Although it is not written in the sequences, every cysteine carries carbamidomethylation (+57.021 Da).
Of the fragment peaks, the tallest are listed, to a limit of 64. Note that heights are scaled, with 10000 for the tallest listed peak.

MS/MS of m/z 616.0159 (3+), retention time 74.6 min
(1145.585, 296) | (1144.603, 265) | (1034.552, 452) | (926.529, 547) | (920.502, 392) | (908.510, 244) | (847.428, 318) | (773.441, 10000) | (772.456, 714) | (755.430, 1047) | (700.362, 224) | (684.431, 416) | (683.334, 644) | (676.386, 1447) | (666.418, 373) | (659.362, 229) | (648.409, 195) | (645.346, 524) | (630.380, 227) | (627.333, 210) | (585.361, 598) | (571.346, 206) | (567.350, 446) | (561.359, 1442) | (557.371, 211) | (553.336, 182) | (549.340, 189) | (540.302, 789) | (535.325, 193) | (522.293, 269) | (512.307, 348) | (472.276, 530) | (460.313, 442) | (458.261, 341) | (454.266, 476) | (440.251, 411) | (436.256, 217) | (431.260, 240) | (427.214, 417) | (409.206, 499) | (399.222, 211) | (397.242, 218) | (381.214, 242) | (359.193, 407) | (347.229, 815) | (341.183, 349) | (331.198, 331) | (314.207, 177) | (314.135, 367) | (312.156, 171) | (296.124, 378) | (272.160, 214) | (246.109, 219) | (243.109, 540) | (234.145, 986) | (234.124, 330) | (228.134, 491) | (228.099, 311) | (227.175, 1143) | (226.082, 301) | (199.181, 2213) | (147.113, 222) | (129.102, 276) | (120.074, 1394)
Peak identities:
- 147.113: y1
- 234.145: y2
- 347.229: y3
- 460.313: y4
- 561.359: y5
- 676.386: y6
- 773.441: y7
- 920.502: y8
- 1034.552: y9
- 227.175: b2
- 314.207: b3
- 472.276: b5
- 585.361: b6
- 684.431: b7
- 926.529: b9
- 129.102: y1-H2O
- 659.362: y6-NH3
- 755.430: y7-H2O
- 1144.603: y10-H2O
- 1145.585: y10-NH3
- 397.242: b4-H2O
- 454.266: b5-H2O
- 567.350: b6-H2O
- 666.418: b7-H2O
- 199.181: a2
- 228.099: internal STG-H2O
- 228.134: internal VQ
- 243.109: internal QN
- 246.109: internal STG
- 272.160: internal TGL
- 296.124: internal PN[+0.9840]T-H2O
- 314.135: internal PN[+0.9840]T
- 359.193: internal LSTG
- 540.302: internal PN[+0.9840]TII
- 627.333: internal PN[+0.9840]TIIS
Assignment: LLSTGLVQNFPN[+0.9840]TIISK (99%)
Precursor error: +0.6 ppm; Intensity explained: 74%; Backbone bonds with an ion: 14 of 16; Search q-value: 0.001; Species: Plasmodium falciparum; Order taken from the database: T4-G5

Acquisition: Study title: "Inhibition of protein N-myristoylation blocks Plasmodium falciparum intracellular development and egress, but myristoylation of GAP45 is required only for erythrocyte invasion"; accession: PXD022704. Sample organism: Plasmodium falciparum 3D7. Recorded for this sample: strain: 3D7; material: schizont-stage parasites (saponin-lysed infected erythrocytes); treatment: vehicle (DMSO); time: 11 hours labelling, 34 to 45 hours post-invasion; medium: RPMI 1640 with Albumax II; extract: YnMyr-labelled proteins, neutravidin enriched. Cleavage enzyme: trypsin. MS/MS acquired on Q Exactive.